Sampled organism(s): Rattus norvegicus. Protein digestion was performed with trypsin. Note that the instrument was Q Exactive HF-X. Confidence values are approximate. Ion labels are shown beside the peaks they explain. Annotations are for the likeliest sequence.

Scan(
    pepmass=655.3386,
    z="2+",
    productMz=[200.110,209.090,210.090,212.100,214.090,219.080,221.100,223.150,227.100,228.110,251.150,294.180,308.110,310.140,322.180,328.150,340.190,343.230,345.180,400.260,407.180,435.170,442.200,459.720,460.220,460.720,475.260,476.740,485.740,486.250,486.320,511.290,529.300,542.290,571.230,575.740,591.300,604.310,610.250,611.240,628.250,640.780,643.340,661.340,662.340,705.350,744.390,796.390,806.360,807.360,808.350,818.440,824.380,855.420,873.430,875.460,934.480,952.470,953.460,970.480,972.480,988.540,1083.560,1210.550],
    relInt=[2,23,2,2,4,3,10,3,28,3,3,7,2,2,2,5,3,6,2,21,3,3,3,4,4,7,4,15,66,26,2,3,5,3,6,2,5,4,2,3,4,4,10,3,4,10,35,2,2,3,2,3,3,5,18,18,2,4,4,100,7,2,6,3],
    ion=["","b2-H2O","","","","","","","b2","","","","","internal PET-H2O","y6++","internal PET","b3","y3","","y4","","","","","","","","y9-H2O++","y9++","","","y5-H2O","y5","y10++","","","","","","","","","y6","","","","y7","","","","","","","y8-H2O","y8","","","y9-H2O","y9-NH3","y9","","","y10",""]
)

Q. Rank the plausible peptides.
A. EPIPETNEGPVK
Confidence in the match: almost certain

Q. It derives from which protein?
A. Protein disulfide-isomerase A3 (Pdia3, P11598), residues 368 to 379.